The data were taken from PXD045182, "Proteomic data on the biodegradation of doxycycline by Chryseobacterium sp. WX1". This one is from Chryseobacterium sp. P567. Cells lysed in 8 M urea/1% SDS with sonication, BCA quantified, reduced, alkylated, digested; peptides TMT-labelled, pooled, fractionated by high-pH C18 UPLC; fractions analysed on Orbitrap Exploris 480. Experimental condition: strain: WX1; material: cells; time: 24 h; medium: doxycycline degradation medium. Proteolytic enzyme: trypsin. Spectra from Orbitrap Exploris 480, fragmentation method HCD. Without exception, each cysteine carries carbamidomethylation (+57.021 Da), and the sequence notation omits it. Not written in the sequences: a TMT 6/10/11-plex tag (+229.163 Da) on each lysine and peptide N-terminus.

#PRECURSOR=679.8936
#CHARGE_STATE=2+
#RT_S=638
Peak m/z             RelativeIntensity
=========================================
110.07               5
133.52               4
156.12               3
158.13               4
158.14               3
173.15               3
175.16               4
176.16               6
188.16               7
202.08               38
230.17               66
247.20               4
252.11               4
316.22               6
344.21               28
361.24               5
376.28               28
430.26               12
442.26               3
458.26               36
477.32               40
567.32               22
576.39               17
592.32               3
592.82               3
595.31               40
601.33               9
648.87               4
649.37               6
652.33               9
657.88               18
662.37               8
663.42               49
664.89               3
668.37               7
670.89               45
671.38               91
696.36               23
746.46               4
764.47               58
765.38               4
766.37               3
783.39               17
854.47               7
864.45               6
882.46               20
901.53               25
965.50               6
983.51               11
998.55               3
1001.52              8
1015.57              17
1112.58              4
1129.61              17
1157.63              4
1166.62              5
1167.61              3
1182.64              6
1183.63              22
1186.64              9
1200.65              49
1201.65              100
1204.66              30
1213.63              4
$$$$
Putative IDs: {"NNHTSVTK": 0.99}
Modified residues: only the fixed ones; Formula: C52[13C]8H101N15[15N]2O18; Explained intensity: 63%
Assigned peaks: {"376.28": "y1", "477.32": "y2", "576.39": "y3", "663.42": "y4", "764.47": "y5", "901.53": "y6", "1015.57": "y7", "344.21": "b1", "458.26": "b2", "595.31": "b3", "696.36": "b4", "783.39": "b5", "882.46": "b6", "983.51": "b7", "746.46": "y5-H2O", "442.26": "y6-H2O^2", "998.55": "y7-NH3", "765.38": "b5-H2O", "766.37": "b5-NH3", "864.45": "b6-H2O", "965.50": "b7-H2O", "316.22": "a1", "430.26": "a2", "567.32": "a3", "668.37": "a4", "854.47": "a6", "670.89": "prec-H2O^2", "671.38": "prec-NH3^2", "252.11": "int(NH)", "110.07": "imm(H)", "230.17": "intact tag"}